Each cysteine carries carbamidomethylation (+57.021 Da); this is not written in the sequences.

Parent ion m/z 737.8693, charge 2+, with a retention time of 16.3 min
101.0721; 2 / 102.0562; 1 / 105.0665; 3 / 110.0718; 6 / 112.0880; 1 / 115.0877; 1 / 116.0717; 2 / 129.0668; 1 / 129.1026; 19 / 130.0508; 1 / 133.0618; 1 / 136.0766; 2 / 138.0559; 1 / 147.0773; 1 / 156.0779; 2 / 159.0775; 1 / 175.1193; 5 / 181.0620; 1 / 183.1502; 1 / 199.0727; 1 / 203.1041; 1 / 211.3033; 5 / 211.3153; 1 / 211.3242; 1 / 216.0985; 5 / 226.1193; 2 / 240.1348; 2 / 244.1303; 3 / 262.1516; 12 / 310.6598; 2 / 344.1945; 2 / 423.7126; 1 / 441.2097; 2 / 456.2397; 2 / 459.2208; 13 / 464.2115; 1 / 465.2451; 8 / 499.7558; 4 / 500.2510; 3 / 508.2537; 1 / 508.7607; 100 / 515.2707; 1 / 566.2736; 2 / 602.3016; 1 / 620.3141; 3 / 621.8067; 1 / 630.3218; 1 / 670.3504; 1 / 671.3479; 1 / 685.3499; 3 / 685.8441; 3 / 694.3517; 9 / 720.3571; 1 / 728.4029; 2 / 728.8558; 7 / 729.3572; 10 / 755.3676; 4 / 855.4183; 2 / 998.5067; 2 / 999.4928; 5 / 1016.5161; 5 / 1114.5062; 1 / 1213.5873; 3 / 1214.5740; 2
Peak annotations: 101.0721 (immonium Q); 112.0880 (immonium R-NH3); 199.0727 (b2-NH3+); 216.0985 (b2+); 244.1303 (internal-KD); 262.1516 (y2+); 344.1945 (b3+); 441.2097 (b4-H2O+); 459.2208 (b4+); 464.2115 (y4+); 499.7558 (y9-H2O++); 500.2510 (y9-NH3++); 508.7607 (y9++); 515.2707 (internal-RSDR); 566.2736 (y10++); 602.3016 (y5-H2O+); 620.3141 (y5+); 621.8067 (y11-NH3++); 630.3218 (y11++); 685.3499 (b12++); 685.8441 (y12-NH3++); 694.3517 (y12++); 728.8558 (p-H2O++); 729.3572 (p-NH3++); 855.4183 (b8+); 998.5067 (y9-H2O+); 999.4928 (y9-NH3+); 1016.5161 (y9+); 1114.5062 (y10-NH3+); 1213.5873 (b11+)
Sequence: SQKDPLADRSDRS
Estimated probability: 99%
Could also be: none
Elemental formula: C58H99N21O24
Calculated monoisotopic mass: 1473.7172 Da
Matched intensity: 70%
Bonds covered: 8 of 12
Precursor neutral mass: 1473.724 Da
Peptide ends: one end was not made by the enzyme
Order taken from the database: P5-D8, S10-D11

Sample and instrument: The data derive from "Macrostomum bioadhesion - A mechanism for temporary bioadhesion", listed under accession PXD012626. The biological source of the sample is Macrostomum lignano. Conditions of this sample: strain: DV1; material: tail tissue; extract: deglycosylated. Proteins were proteolysed with Lys-N. Fragmentation by HCD; spectra measured on Q Exactive.